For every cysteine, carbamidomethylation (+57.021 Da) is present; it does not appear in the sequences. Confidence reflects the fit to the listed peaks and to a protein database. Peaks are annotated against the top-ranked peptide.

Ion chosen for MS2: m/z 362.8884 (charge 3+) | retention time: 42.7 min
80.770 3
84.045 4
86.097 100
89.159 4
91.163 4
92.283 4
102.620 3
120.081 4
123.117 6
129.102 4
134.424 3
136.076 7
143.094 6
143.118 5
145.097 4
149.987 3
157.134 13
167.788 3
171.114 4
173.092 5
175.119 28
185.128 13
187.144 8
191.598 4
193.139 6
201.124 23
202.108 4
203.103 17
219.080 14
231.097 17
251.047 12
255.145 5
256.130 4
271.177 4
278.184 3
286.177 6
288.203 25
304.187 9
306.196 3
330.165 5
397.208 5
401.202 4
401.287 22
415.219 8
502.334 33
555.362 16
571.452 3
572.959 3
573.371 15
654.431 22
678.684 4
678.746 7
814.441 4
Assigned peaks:
  84.045 Imm-E-H2O
  86.097 Imm-L/I
  143.118 int. VA-CO
  145.097 int. AT-CO
  157.134 a2
  171.114 int. VA
  173.092 int. AT
  175.119 y1
  185.128 b2
  203.103 int. TE-CO
  231.097 int. TE
  271.177 y2-NH3
  278.184 y5-H2O²⁺
  286.177 b3
  288.203 y2
  330.165 int. TEV
  397.208 b4-H2O
  401.202 int. ATEV
  401.287 y3
  415.219 b4
  502.334 y4
  555.362 y5-H2O
  573.371 y5
  654.431 y6-H2O
Putative peptide: LATEVATILR 99%
PTMs: none
Elemental formula: C48H87N13O15
Monoisotopic mass: 1085.6445 Da
Share of listed intensity explained: 69%
Protein match: Large ribosomal subunit protein uL13 (rplM, P73294)
Precursor neutral mass: 1085.643 Da

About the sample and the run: organism=Synechocystis sp. PCC 6803 substr. GT-I. Sample details: strain: PCC 6803 substrain GT-I; material: cells; medium: BG-11; setting: turbidostat photobioreactor, artificial day-night light regime, 7% CO2. Digestion enzyme: trypsin. Instrument = Q Exactive HF; fragmentation = HCD.